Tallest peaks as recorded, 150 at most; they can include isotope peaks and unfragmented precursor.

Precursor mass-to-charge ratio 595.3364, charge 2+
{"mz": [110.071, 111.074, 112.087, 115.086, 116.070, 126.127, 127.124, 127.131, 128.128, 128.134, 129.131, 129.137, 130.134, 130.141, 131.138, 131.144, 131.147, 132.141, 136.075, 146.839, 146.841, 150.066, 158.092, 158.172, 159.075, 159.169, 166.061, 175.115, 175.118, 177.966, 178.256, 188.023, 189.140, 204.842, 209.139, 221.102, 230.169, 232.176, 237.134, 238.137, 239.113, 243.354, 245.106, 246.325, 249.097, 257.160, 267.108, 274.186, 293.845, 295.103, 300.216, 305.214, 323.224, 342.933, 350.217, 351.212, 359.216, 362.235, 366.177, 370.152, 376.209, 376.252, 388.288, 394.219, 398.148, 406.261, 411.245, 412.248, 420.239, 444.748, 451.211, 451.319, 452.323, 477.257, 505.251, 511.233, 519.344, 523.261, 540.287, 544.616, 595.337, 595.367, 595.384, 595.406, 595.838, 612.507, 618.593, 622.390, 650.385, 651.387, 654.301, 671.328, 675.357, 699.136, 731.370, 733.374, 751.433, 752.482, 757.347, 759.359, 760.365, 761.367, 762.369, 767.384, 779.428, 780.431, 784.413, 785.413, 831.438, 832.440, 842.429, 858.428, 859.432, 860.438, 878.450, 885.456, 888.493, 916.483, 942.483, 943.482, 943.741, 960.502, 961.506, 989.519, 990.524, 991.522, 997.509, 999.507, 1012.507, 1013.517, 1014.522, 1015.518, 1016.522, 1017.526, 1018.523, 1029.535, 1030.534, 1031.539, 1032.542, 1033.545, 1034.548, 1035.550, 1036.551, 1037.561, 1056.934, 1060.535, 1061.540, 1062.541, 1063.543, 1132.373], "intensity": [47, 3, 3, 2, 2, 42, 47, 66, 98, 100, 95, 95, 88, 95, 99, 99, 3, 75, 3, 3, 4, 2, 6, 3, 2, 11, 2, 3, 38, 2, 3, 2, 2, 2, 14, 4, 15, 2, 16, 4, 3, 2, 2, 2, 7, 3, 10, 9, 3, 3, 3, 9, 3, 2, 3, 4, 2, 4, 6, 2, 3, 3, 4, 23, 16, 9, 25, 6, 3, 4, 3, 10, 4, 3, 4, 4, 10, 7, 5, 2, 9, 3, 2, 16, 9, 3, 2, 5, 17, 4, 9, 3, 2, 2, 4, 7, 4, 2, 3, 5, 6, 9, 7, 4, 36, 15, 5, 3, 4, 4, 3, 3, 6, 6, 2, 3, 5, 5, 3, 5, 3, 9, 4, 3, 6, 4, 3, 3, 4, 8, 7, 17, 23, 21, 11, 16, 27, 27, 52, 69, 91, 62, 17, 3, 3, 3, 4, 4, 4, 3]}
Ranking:
1. (tmtpro)-TIMEHVR | 99%
Mods: a TMTpro tag on the N-terminus | Chemical formula: C45[13C]7H89N13[15N]2O14S | Precursor mass error: -2.3 ppm | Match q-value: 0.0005 | Source protein: Carboxypeptidase A4 (CPA4, Q9UI42) | Organism: Homo sapiens | Measured neutral mass: 1188.658 Da | Order not fixed by the main ion series: none
Explained peaks: 175.118 y1, 274.186 y2, 411.245 y3, 540.287 y4, 671.328 y5, 784.413 y6, 406.261 b1, 519.344 b2, 650.385 b3, 779.428 b4, 916.483 b5, 158.092 y1-NH3, 257.160 y2-NH3, 394.219 y3-NH3, 523.261 y4-NH3, 654.301 y5-NH3, 767.384 y6-NH3, 622.390 a3, 751.433 a4, 888.493 a5, 595.337 precursor^2+, 366.177 EHV internal, 398.148 MEH internal, 511.233 IMEH internal, 110.071 imm. H, 112.087 imm. R-NH3, 305.214 whole tag, 126.127 reporter, 127.124 reporter, 127.131 reporter, 128.128 reporter, 128.134 reporter, 129.131 reporter, 129.137 reporter, 130.134 reporter, 130.141 reporter, 131.138 reporter, 131.144 reporter, 131.147 reporter, 132.141 reporter, 111.074 imm. H isotope, 412.248 y3 isotope, 651.387 b3 isotope, 780.431 b4 isotope, 785.413 y6 isotope

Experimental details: Material from Homo sapiens was analysed. Conditions of this sample: strain: IMR-90; material: lung fibroblast culture supernatant (secretome); method: TMT multiplexed, Orbitrap Fusion Lumos; extract: tryptic peptides. The digest was prepared with trypsin.